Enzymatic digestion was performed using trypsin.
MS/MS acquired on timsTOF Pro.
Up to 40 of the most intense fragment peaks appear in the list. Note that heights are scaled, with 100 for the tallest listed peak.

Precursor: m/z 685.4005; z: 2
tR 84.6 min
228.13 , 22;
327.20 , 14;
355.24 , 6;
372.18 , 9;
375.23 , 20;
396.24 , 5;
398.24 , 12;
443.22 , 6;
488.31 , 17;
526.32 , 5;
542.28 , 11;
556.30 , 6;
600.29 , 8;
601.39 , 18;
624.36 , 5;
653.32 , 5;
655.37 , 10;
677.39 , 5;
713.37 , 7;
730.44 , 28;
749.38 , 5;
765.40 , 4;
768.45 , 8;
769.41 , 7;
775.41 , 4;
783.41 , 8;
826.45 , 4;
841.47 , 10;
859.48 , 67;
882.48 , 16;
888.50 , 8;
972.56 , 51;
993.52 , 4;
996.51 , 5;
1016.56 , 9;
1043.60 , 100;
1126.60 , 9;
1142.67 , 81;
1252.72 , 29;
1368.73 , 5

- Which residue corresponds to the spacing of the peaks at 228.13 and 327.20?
  Difference 99.07, in line with valine (V) (residue mass 99.07).

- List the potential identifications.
  VQVALEELLDLK - 99%

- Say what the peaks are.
  228.13 = b2; 327.20 = b3; 372.18 = int(LEE); 375.23 = y3; 398.24 = b4; 443.22 = int(ALEE); 488.31 = y4; 601.39 = y5; 730.44 = y6; 769.41 = b7; 841.47 = y7-H2O; 859.48 = y7; 972.56 = y8; 1043.60 = y9; 1142.67 = y10; 1252.72 = y11-H2O

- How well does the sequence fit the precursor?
  theoretical_mz=685.4005; error=0.0 ppm.

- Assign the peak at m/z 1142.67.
  m/z 1142.67 corresponds to y10, i.e. the last 10 residues (VALEELLDLK), charge 1+.

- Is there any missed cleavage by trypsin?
  Missed sites: 0.

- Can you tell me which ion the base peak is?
  For m/z 1043.60, the assignment is y9: the last 9 residues (ALEELLDLK), charge 1+.